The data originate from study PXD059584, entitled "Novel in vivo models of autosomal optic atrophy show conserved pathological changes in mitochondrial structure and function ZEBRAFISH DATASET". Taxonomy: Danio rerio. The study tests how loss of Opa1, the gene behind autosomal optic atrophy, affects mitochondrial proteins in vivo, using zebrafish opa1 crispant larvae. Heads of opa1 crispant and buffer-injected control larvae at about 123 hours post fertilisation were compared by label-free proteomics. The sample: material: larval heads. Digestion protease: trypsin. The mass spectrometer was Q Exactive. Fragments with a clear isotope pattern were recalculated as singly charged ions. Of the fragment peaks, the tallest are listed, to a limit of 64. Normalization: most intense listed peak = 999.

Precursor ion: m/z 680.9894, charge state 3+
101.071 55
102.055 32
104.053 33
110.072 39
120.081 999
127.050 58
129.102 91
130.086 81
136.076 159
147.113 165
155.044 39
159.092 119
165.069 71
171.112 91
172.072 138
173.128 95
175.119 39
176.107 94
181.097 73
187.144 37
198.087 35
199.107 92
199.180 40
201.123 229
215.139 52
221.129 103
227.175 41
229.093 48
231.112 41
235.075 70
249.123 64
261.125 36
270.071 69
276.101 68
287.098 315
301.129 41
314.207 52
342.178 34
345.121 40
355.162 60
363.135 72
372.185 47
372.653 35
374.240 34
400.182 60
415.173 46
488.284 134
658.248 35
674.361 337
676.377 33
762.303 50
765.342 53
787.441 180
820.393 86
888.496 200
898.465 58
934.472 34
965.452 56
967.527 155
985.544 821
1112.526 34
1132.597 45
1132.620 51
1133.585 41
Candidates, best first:
1) GNDIM[Oxidation]QSM[Oxidation]FPTLWNNIK, 99%
Modified residues: oxidation on M5 and oxidation on M8
Chemical formula: C89H137N23O28S2
Calculated mass: 2039.9445 Da
Species: Danio rerio
Neutral mass: 2039.946 Da
Order not shown by the fragments: G1-N2, M5-S7, N15-I16
Annotated peaks:
- Imm-Q, 101.071
- Imm-M, 104.053
- Imm-F, 120.081
- y1-H2O, 129.102
- y1-NH3, 130.086
- y1, 147.113
- b2-NH3, 155.044
- Imm-W, 159.092
- internal PT-CO, 171.112
- b2, 172.072
- internal PT-H2O, 181.097
- internal TL-CO, 187.144
- internal PT, 199.107
- internal TL, 215.139
- internal NN, 229.093
- internal SM[Oxidation], 235.075
- internal IM[Oxidation], 261.125
- b3-NH3, 270.071
- internal M[Oxidation]Q, 276.101
- b3, 287.098
- internal WN, 301.129
- internal NNI, 342.178
- internal M[Oxidation]QS-H2O, 345.121
- internal M[Oxidation]QS, 363.135
- a4, 372.185
- y3, 374.240
- b4, 400.182
- internal WNN, 415.173
- y4, 488.284
- b6-NH3, 658.248
- y5, 674.361
- b7, 762.303
- y6, 787.441
- y7, 888.496
- y8-H2O, 967.527
- y8, 985.544
- y9, 1132.620